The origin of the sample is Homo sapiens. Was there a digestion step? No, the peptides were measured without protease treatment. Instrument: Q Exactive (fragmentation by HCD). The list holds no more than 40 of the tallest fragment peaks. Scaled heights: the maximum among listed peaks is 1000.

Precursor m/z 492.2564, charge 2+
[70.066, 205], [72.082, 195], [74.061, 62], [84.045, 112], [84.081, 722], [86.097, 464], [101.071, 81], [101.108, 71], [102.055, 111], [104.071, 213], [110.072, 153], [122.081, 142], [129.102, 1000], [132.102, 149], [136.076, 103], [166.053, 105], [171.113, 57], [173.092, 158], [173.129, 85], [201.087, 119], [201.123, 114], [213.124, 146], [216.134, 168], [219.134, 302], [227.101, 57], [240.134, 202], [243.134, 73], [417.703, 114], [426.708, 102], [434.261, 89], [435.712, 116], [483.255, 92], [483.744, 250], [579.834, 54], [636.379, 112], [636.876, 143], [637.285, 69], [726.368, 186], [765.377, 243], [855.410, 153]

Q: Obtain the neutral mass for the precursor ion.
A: First m/z − 1.00728, then × 2: 982.498 Da.

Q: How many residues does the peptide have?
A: 8 residues long.

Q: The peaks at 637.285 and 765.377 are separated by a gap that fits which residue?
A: Difference 128.092, in line with lysine (K) (residue mass 128.095).

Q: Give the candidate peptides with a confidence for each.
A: KEYESKSL, firm

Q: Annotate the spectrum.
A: 84.08 (K-NH3 immonium), 86.10 (L/I immonium), 219.13 (y(2)), 483.74 (precursor-NH3(2+)), 765.38 (b(6)), 240.13 (b(2)-H2O), 726.37 (y(6)), 855.41 (y(7)), 132.10 (y(1)), 201.12 (y(2)-H2O), 417.70 (b(7)-H2O(2+)), 84.05 (E-H2O immonium), 102.06 (E immonium), 136.08 (Y immonium), 426.71 (b(7)(2+)), 483.26 (precursor-H2O(2+)), 434.26 (y(4)), 101.11 (a(1)), 637.29 (b(5))

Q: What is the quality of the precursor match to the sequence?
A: Calc. m/z 492.2558, error +1.1 ppm.

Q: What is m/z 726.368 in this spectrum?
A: m/z 726.368 is y(6): the last 6 residues (YESKSL), charge 1+.

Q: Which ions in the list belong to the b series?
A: b5, b6 and b7.

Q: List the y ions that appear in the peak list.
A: y1, y2, y4, y6 and y7.